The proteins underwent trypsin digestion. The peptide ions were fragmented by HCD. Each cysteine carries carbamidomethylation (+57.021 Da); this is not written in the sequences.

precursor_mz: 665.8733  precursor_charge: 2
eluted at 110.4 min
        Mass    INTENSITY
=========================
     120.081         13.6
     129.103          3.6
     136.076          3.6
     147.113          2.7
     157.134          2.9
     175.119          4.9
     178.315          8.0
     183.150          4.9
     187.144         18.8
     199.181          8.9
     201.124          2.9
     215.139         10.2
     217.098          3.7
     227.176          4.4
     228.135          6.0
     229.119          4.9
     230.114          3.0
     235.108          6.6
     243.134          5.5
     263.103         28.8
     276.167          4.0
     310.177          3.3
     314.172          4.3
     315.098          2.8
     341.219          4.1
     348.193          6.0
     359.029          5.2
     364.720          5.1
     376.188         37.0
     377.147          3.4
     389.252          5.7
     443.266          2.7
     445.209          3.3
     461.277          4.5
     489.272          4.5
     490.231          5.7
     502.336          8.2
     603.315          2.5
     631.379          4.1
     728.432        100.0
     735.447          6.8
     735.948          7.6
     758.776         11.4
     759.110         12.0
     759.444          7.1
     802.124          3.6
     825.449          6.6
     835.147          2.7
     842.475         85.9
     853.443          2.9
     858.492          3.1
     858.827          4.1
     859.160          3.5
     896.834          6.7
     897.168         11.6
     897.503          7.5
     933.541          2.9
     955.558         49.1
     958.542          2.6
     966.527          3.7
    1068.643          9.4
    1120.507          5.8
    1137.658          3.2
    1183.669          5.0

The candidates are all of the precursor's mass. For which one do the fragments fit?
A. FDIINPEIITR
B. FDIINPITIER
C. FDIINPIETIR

FDIINPEIITR, candidate A.

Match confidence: 99%
Peak assignments: {"y6": 728.43, "y7": 842.48, "y8": 955.56, "b3": 376.19, "b2": 263.10, "IT-CO internal": 187.14, "imm. F": 120.08, "IT internal": 215.14, "y9": 1068.64, "II-CO internal": 199.18, "y4": 502.34, "y7-NH3": 825.45, "a2": 235.11, "a3": 348.19, "IN internal": 228.14, "y3": 389.25, "EI internal": 243.13, "y6++": 364.72, "y10": 1183.67, "DI internal": 229.12, "y1": 175.12, "a4": 461.28, "b4": 489.27, "II internal": 227.18, "y5": 631.38, "IIN internal": 341.22, "y2": 276.17, "DI-CO internal": 201.12, "b5": 603.32}